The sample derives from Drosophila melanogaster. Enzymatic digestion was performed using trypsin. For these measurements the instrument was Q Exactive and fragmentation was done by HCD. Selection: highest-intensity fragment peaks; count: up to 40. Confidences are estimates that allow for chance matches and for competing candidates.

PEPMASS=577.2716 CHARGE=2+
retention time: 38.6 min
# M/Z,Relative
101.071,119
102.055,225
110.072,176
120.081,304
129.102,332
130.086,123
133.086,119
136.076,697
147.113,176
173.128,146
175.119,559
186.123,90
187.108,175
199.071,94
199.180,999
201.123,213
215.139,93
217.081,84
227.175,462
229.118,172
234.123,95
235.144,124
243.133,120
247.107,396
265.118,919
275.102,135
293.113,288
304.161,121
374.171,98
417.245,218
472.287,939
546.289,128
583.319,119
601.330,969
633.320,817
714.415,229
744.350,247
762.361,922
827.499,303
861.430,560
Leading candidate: EYVESELER (prob. 0.99)
PTMs: none; Formula: C49H76N12O20; Mass error: -1.1 ppm; Share of listed intensity explained: 51%; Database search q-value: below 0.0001; Precursor neutral mass: 1152.529 Da
Identified fragments:
- a1, 102.055
- immonium Y, 136.076
- y1, 175.119
- ES-H2O internal, 199.071
- VE-CO internal, 201.123
- EL-CO internal, 215.139
- ES internal, 217.081
- VE internal, 229.118
- EL internal, 243.133
- a2, 265.118
- b2-H2O, 275.102
- b2, 293.113
- y2, 304.161
- b3-H2O, 374.171
- y3, 417.245
- y4, 546.289
- y5, 633.320
- y6-H2O, 744.350
- y6, 762.361
- y7, 861.430